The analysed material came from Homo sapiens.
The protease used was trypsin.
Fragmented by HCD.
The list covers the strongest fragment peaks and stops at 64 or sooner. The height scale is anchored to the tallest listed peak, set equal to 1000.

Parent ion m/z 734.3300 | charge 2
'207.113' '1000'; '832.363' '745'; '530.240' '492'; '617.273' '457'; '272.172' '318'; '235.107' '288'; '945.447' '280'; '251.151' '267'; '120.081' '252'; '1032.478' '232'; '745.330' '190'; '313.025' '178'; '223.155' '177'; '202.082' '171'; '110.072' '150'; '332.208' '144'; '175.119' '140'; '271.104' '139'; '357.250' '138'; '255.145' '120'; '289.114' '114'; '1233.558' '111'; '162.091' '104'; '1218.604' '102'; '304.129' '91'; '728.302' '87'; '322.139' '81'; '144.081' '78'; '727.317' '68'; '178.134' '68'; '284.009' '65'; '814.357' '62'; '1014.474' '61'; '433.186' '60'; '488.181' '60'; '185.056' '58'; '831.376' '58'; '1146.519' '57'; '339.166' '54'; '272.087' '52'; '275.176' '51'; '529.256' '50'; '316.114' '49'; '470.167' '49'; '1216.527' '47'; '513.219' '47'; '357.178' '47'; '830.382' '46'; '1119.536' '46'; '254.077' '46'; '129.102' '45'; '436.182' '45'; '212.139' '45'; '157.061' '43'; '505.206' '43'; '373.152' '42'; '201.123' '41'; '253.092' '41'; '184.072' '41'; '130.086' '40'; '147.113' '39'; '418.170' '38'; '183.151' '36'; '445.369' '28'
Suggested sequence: SFSNSLSQ[+0.9840]SPC[+57.0215]PR (0.99)
Mods: deamidation on Q8 and carbamidomethylation on C11
Calculated monoisotopic mass: 1466.6460 Da
From protein: Interleukin-4 receptor subunit alpha (IL4R, P24394)
Residues: 499-511
Neutral mass: 1466.645 Da
Order not fixed by the main ion series: S1-F2, Q8-S9, P10-C11
Fragment matches: y(1) = 175.12, y(2) = 272.17, y(4) = 529.26, y(6) = 745.33, y(7) = 832.36, y(8) = 945.45, y(9) = 1032.48, y(10) = 1146.52, y(11) = 1233.56, b(2) = 235.11, b(3) = 322.14, b(4) = 436.18, y(2)-NH3 = 255.15, y(6)-H2O = 727.32, y(6)-NH3 = 728.30, y(7)-H2O = 814.36, y(9)-H2O = 1014.47, y(11)-NH3 = 1216.53, b(3)-H2O = 304.13, b(4)-H2O = 418.17, b(5)-H2O = 505.21, a(2) = 207.11, int SN-H2O = 184.07, int SL = 201.12, int SN = 202.08, int SNS-H2O = 271.10, int SNS = 289.11, immonium F = 120.08